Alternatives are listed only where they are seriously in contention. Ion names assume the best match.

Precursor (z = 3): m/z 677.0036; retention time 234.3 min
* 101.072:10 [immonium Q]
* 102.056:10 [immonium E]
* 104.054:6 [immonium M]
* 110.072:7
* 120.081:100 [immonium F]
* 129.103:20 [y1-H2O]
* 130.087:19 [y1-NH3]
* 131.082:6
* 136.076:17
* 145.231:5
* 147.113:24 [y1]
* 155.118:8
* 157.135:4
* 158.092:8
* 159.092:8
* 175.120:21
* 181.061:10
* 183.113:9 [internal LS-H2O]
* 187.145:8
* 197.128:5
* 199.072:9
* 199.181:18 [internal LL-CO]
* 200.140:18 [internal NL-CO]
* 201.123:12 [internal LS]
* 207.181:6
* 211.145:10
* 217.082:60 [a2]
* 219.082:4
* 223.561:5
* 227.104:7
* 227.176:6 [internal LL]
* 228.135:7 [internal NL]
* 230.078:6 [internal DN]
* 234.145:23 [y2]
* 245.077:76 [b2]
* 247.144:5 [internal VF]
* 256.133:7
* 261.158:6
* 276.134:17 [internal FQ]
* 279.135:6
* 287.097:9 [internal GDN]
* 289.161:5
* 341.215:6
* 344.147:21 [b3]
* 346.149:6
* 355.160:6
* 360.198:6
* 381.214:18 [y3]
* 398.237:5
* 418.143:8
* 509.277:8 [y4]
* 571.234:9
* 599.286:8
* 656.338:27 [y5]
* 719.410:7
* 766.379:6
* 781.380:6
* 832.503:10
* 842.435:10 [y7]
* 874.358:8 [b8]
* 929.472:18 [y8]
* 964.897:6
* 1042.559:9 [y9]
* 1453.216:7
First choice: DEVMGDNLLLSSVFQFSK, 0.99
Modifications: none
Chemical formula: C90H141N21O30S
Precursor mass error: +0.8 ppm
Intensity explained: 68%
Backbone bonds with an ion: 11 of 17
Measured neutral mass: 2027.989 Da
Order not fixed by the main ion series: D1-E2, M4-L8, S12-V13

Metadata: Biological source: Homo sapiens. Experimental condition: strain: HUVEC (primary human umbilical vein endothelial cells); material: endothelial cells; treatment: interleukin 1-beta; extract: nuclear protein fraction; method: label-free DDA, Q Exactive. The digesting enzyme was trypsin. Fragmentation mode: HCD.